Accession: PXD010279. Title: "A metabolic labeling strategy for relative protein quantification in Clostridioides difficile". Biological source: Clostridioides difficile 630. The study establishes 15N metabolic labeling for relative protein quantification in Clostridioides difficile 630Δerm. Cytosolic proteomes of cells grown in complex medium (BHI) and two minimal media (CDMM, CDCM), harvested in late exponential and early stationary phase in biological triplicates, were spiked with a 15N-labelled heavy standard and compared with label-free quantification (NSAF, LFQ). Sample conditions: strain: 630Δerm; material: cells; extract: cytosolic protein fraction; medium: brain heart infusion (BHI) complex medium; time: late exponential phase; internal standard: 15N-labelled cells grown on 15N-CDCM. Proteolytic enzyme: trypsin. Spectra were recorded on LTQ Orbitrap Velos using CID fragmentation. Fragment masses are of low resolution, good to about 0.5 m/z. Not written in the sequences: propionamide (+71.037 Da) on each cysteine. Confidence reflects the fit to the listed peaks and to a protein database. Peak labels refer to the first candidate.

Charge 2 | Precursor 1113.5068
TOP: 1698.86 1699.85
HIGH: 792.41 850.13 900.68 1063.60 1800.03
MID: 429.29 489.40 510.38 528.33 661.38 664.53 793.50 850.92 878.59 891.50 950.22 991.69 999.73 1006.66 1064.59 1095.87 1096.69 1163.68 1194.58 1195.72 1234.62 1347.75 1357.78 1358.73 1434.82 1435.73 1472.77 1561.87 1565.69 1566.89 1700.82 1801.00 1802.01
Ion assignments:
m/z 489.40: y4
m/z 661.38: y6 +GD
m/z 792.41: y7 +M
m/z 891.50: y8 +V
m/z 1006.66: y9 +D
m/z 1063.60: y10 +G
m/z 1194.58: y11 +M
m/z 1357.78: y12 +Y
m/z 1472.77: y13 +D
m/z 1698.86: y15 +PE
m/z 850.13: y15^2
m/z 1800.03: y16 +T
m/z 900.68: y16^2
m/z 950.22: y17^2 +V
m/z 999.73: y18^2 +V
m/z 528.33: b5
m/z 1163.68: b10
m/z 1434.82: b13 +GDV
m/z 1565.69: b14 +M
m/z 510.38: b5-H2O
m/z 793.50: y7+i
m/z 1064.59: y10+i
m/z 1195.72: y11+i
m/z 1358.73: y12+i
m/z 1435.73: b13+i
m/z 1566.89: b14+i
m/z 1699.85: y15+i
m/z 1801.00: y16+i
Plausible peptides:
1) VEVVTPEDYMGDVMGDLNSR, probability 99%
Modified residues: none
Calculated monoisotopic mass: 2224.9980 Da
Bonds covered: 13 of 19
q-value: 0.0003
Protein: Elongation factor G (fusA, Q18CF4)
Protein positions: 605-624
Organism: Clostridioides difficile